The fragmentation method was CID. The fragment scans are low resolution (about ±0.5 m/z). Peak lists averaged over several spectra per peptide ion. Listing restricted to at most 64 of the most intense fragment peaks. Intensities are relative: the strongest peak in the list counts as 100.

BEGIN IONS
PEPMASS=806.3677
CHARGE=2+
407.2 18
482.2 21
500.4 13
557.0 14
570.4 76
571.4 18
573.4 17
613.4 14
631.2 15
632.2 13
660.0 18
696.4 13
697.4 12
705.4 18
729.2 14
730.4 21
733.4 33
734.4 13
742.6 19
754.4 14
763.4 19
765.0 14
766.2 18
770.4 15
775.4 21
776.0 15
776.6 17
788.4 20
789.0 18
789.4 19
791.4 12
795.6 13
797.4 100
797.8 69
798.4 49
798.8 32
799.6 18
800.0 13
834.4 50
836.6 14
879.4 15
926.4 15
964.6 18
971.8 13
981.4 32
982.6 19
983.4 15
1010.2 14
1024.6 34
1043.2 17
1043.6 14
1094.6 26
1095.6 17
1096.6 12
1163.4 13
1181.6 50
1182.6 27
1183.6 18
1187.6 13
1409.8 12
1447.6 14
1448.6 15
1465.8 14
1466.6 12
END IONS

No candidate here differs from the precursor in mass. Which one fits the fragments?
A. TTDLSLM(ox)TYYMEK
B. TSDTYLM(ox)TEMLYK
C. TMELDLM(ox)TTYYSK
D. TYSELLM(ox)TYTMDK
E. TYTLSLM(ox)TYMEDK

The answer is A, TTDLSLM(ox)TYYMEK. b and y ions with a match: 12 for A, 1 for B, 1 for C, 2 for D and 1 for E.

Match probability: 99%
Peak annotations:
- y3, 407.2
- b5-H2O, 500.4
- y4, 570.4
- y4 iso1, 571.4
- b6-H2O, 613.4
- y11++, 705.4
- y5, 733.4
- y5 iso1, 734.4
- parent-H2O++, 797.4
- y6, 834.4
- b8, 879.4
- y7, 981.4
- y7 iso1, 982.6
- b9-H2O, 1024.6
- y8, 1094.6
- y8 iso1, 1095.6
- y9, 1181.6
- y9 iso1, 1182.6
- b10-H2O, 1187.6
- y11, 1409.8
- b12-H2O, 1447.6
- b12, 1465.8